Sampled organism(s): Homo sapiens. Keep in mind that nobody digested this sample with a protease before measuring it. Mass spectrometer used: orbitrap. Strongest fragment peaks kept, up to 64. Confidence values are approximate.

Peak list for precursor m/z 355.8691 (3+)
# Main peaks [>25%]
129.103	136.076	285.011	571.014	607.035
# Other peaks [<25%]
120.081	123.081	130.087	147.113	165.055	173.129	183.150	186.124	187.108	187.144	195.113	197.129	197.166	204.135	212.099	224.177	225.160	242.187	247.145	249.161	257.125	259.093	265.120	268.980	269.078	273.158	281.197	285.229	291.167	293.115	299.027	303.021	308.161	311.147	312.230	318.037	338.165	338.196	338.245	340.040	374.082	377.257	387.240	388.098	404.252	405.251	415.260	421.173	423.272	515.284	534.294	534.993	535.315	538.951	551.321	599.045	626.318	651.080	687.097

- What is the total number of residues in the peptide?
  The peptide is 9 residues long.

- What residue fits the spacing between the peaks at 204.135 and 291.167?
  gap=87.032; residue=serine (S); residue mass=87.032

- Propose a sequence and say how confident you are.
    KLYEQLSGK: 0.99

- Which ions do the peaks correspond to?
  y1 +K at 147.113; y2 +G at 204.135; y3 +S at 291.167; y4 +L at 404.252; b2 +KL at 242.187; b3 +Y at 405.251; b4 +E at 534.294; y1-H2O at 129.103; y1-NH3 at 130.087; y2-H2O at 186.124; y2-NH3 at 187.108; y3-H2O at 273.158; y5-NH3 at 515.284; b2-H2O at 224.177; b2-NH3 at 225.160; b3-H2O at 387.240; a3 at 377.257; internal YEQ at 421.173; immonium Y at 136.076

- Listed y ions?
  y1, y2, y3 and y4.

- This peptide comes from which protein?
  Phosphatidylethanolamine-binding protein 1 (PEBP1, P30086), residues 179 to 187.

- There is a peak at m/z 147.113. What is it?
  The ion at m/z 147.113 is y1, corresponding to the last residue (K), charge 1+.